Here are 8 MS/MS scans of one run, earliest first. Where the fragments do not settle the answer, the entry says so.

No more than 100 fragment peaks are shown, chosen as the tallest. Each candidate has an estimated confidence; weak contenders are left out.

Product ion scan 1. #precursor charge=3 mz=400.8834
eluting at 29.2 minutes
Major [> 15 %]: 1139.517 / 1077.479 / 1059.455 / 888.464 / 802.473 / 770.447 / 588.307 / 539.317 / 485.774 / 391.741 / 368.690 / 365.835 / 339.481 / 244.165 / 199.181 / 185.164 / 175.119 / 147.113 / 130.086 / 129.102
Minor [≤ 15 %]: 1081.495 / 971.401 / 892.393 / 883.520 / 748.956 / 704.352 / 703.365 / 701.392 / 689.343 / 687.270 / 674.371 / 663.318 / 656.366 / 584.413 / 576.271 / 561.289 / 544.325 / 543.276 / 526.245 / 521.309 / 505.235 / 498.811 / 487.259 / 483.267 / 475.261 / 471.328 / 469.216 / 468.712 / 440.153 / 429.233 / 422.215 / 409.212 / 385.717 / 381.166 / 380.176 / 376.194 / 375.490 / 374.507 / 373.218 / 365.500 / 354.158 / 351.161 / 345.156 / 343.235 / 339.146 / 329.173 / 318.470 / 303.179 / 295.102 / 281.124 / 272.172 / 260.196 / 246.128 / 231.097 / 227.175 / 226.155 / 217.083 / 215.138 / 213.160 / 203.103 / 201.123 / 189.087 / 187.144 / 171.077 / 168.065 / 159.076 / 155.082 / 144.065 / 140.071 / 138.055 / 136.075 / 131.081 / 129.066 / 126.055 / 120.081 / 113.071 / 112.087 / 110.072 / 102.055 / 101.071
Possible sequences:
- TEISPSTGRPR, weak, 55%
- none of these, weak, 45%
Peak identities: {"102.055": "imm E", "112.087": "imm R-NH3", "175.119": "y1", "203.103": "a2", "231.097": "b2", "272.172": "y2", "385.717": "y7++", "429.233": "y8++", "485.774": "y9++"}

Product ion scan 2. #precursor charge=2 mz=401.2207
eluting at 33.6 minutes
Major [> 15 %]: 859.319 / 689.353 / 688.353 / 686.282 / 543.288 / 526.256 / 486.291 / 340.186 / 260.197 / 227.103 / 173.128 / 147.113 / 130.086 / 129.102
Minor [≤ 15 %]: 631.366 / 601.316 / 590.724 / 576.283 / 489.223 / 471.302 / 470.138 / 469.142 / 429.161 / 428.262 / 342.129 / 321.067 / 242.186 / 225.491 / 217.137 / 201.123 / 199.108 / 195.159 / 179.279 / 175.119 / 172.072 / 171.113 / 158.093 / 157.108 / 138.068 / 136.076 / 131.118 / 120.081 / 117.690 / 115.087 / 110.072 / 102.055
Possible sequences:
- ISDPEIK, strong, 90%
Peak identities: {"102.055": "imm E", "129.102": "y1-H2O", "130.086": "y1-NH3", "147.113": "y1", "173.128": "a2", "201.123": "b2", "242.186": "y2-H2O", "260.197": "y2", "340.186": "internal-PEI", "342.129": "internal-DPE", "429.161": "internal-SDPE", "486.291": "y4", "601.316": "y5", "688.353": "y6"}

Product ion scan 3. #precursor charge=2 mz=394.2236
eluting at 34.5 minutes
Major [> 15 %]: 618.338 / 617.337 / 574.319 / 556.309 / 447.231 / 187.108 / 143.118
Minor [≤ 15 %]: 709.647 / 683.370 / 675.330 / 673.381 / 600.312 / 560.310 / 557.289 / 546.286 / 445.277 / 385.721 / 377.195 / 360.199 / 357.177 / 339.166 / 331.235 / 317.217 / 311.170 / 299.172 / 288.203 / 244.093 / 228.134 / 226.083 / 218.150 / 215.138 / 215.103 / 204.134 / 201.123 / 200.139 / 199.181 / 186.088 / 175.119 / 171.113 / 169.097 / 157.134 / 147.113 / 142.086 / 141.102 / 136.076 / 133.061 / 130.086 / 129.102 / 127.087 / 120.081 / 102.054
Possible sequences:
- GIGLSGQR, strong, 85%
- none of these, very weak, 15%
Peak identities: {"143.118": "a2", "171.113": "b2", "175.119": "y1", "200.139": "a3", "228.134": "b3", "360.199": "y3", "447.231": "y4", "560.310": "y5", "600.312": "y6-NH3", "617.337": "y6"}

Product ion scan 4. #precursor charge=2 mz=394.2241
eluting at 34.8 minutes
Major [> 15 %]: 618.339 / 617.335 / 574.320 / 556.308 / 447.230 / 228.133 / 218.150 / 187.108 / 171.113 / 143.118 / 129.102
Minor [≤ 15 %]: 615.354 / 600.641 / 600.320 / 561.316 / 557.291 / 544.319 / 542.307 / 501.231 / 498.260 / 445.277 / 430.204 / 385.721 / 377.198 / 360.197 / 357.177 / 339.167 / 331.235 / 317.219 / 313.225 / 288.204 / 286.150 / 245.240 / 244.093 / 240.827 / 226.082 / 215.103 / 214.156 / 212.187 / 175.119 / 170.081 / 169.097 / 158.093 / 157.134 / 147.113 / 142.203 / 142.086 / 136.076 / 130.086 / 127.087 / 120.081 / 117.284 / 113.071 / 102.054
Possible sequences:
- GIGLSGQR, moderate, 80%
- none of these, very weak, 20%
Peak identities: {"143.118": "a2", "158.093": "y1-NH3", "171.113": "b2", "175.119": "y1", "228.133": "b3", "286.150": "y2-NH3", "360.197": "y3", "430.204": "y4-NH3", "447.230": "y4", "542.307": "y5-H2O", "617.335": "y6"}

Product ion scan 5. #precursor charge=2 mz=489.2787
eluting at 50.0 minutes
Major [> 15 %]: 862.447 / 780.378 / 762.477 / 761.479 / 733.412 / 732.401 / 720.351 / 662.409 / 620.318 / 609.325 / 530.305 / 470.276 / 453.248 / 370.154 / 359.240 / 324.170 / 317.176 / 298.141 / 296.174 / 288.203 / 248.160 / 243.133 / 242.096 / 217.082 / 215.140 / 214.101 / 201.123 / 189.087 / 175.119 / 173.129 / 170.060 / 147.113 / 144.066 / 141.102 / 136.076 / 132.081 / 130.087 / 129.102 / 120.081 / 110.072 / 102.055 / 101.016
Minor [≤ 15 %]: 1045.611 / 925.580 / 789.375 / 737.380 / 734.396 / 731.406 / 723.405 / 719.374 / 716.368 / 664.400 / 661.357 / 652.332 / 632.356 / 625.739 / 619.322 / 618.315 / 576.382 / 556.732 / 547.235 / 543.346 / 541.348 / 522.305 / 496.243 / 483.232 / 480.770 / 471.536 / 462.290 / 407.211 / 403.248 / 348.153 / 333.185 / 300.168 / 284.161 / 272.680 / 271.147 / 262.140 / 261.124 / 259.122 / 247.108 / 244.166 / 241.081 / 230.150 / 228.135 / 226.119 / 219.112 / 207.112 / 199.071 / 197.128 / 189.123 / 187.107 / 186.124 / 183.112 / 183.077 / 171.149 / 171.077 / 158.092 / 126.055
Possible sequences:
- DTVSITITK, moderate, 80%
- none of these, very weak, 20%
Peak identities: {"129.102": "y1-H2O", "130.087": "y1-NH3", "147.113": "y1", "189.087": "a2", "199.071": "b2-H2O", "217.082": "b2", "230.150": "y2-H2O", "248.160": "y2", "298.141": "b3-H2O", "462.290": "y4", "480.770": "precursor-NH3++", "662.409": "y6", "761.479": "y7"}

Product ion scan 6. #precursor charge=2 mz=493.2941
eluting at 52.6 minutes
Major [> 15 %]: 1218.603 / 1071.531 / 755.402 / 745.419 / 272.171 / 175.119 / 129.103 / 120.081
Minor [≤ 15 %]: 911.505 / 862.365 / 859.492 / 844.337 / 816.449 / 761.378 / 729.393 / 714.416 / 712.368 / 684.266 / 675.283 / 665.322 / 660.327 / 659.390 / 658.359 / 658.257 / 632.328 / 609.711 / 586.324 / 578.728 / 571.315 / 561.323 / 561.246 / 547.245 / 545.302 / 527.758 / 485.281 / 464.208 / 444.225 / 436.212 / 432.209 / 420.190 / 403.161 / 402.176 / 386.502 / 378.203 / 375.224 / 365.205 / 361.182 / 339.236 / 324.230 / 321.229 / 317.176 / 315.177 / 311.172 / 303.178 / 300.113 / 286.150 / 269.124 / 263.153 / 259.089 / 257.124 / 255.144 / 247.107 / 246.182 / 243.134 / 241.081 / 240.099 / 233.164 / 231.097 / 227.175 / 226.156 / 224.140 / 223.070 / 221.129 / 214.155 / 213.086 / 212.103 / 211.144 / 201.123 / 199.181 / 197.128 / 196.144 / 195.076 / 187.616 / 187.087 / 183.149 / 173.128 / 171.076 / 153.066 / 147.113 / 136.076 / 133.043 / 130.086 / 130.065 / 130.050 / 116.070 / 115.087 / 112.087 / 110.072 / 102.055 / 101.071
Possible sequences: unassigned

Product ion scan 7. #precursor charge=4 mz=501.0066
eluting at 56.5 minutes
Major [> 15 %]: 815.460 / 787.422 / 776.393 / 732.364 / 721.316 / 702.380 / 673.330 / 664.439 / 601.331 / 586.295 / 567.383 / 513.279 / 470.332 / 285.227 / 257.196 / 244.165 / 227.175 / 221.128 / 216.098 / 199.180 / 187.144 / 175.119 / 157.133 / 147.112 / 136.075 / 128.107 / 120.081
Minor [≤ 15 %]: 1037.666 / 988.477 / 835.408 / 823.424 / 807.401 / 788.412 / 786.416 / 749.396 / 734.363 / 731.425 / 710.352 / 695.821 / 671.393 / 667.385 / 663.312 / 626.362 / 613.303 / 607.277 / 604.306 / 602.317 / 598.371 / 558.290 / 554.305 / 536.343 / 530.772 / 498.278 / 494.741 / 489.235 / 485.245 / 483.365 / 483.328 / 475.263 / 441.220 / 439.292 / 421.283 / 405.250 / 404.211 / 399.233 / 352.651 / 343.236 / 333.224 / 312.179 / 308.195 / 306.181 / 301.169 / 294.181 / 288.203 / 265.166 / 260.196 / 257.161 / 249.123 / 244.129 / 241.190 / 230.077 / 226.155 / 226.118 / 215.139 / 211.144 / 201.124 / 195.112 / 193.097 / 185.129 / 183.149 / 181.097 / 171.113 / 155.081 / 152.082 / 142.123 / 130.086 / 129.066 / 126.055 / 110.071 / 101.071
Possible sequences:
- RLENLATM[Oxidation]QNM[Oxidation]LLEHR, moderate, 65%
- none of these, very weak, 35%
Peak identities: {"101.071": "imm Q", "110.071": "imm H", "175.119": "y1", "312.179": "y2", "399.233": "b3", "441.220": "y3", "513.279": "b4", "554.305": "y4", "598.371": "a5", "626.362": "b5", "667.385": "y5"}
Likely also present: TFDKDNIPPPIIK/3 at m/z 499.95, with y1 147.112, b2 249.123, y2 260.196, y4 470.332, y5 567.383, y6 664.439, b6 721.316

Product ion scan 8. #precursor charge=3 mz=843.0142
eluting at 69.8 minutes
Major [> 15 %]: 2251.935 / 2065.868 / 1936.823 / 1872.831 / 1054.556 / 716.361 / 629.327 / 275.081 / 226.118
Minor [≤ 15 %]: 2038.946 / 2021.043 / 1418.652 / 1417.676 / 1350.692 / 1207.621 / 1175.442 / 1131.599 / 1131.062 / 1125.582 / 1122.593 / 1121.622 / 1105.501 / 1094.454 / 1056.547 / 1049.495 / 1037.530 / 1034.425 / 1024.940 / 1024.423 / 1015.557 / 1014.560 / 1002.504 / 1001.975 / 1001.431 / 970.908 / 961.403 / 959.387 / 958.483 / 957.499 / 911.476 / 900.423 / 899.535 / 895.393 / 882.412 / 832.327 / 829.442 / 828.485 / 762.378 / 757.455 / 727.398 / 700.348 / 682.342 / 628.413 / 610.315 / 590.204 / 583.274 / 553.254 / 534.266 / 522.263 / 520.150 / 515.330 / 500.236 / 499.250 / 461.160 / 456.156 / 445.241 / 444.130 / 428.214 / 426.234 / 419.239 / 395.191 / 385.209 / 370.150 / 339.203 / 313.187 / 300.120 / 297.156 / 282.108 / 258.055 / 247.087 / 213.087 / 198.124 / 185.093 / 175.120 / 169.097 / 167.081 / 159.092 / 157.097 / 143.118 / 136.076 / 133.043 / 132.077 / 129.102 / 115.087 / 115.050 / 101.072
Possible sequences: no reliable match

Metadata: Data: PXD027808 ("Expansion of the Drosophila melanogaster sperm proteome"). The analysed material came from Drosophila melanogaster. Sample details: strain: w1118; material: sperm from seminal vesicles; time: 7 days old; medium: cornmeal medium. The enzyme used for digestion was trypsin. Source instrument: Q Exactive.